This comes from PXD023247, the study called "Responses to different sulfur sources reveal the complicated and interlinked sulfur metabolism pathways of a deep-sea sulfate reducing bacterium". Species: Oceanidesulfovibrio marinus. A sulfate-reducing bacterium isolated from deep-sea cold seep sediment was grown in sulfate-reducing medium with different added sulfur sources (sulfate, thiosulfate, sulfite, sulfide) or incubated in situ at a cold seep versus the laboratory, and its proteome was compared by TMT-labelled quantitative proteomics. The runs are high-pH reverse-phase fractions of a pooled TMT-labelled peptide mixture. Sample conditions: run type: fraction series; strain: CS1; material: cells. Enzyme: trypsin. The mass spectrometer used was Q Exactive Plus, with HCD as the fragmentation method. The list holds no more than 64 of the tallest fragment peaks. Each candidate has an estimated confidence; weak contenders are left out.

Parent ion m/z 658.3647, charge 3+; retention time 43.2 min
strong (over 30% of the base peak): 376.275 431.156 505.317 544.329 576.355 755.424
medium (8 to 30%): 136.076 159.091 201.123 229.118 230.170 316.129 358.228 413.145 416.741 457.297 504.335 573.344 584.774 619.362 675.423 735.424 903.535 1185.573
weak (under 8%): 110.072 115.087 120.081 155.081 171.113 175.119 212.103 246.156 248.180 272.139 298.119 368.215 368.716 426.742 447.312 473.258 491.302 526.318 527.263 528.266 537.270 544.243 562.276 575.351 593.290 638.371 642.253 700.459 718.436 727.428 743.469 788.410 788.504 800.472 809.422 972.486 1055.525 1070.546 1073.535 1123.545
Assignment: (tmt)-QVSPNPW(diox)DLVAEK(tmt)
ID confidence: fairly confident, 90%
PTMs: a TMT 6/10/11-plex tag on the N-terminus, dioxidation on W7 and a TMT 6/10/11-plex tag on K13 | Elemental formula: C83[13C]8H143N19[15N]2O27 | Monoisotopic mass: 1972.0671 Da | Bond coverage: 10 of 12 | Residues whose order the peaks leave open: P4-N5, P6-W7
Peak assignments: 159.09 immonium W | 171.11 internal-VA | 201.12 internal-DL-CO | 212.10 internal-PN | 229.12 internal-DL | 230.17 cleaved tag | 316.13 internal-PW(diox) | 358.23 b1+ | 376.28 y1+ | 431.16 internal-PW(diox)D | 457.30 b2+ | 505.32 y2+ | 526.32 b3-H2O+ | 544.24 internal-PW(diox)DL | 544.33 b3+ | 576.36 y3+ | 642.25 internal-PNPW(diox)D | 675.42 y4+ | 727.43 a5+ | 755.42 b5+ | 788.50 y5+ | 903.54 y6+ | 1070.55 b7+ | 1185.57 b8+